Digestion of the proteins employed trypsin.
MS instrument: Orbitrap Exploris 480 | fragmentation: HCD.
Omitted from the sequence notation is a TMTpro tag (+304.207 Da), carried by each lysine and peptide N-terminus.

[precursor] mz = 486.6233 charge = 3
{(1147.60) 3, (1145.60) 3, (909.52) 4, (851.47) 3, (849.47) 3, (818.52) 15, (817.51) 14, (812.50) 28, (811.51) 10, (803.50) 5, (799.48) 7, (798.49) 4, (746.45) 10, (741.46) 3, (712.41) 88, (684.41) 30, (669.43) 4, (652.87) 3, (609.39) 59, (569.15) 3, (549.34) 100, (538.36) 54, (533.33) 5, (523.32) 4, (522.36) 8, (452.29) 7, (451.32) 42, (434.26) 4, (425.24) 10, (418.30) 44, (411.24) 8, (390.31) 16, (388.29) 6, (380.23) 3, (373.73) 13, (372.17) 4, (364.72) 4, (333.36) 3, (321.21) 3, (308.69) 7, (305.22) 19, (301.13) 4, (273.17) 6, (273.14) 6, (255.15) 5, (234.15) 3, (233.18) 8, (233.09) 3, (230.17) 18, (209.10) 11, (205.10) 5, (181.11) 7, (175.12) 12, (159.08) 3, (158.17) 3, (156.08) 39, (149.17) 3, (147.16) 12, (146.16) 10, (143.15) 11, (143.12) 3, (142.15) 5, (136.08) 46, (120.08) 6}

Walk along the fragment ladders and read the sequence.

Precursor (3+) at m/z 486.6233: neutral mass 1456.848 Da.

Starting from water plus a proton (19.018), the y series reads from the C-terminus:
y1 451.32: +432.30 = K(+304.21)
y2 538.36: +87.04 = S
y3 609.39: +71.03 = A
y4 746.45: +137.06 = H
y5 909.52: +163.07 = Y
Beyond the last y ion, up to the whole peptide (MH+): 548.34 = a gap that may be F + P, or L/I + M, after taking off the terminal +304.21 (this step gives no order)

Starting from a proton (1.007), the b series reads from the N-terminus:
b1 418.30: +417.29 = L/I with the terminal +304.21
b2 549.34: +131.04 = M
b3 712.41: +163.07 = Y
b4 849.47: +137.06 = H
Last b -> MH+ - H2O (whole peptide): 590.37 = unidentified residues

The peptide matched here is IMYHASK; its mass is calculated as 1456.836 Da. Note that the steps do not separate L from I.

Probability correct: 99%
Marked peaks: 451.32 [y1], 538.36 [y2], 609.39 [y3], 746.45 [y4], 373.73 [y4++], 909.52 [y5], 418.30 [b1], 549.34 [b2], 712.41 [b3], 849.47 [b4], 425.24 [b4++], 364.72 [y4-H2O++], 390.31 [a1], 684.41 [a3], 159.08 [internal AS], 181.11 [internal HA-CO], 209.10 [internal HA], 273.14 [internal YH-CO], 301.13 [internal YH], 372.17 [internal YHA], 136.08 [immonium Y], 305.22 [cleaved tag]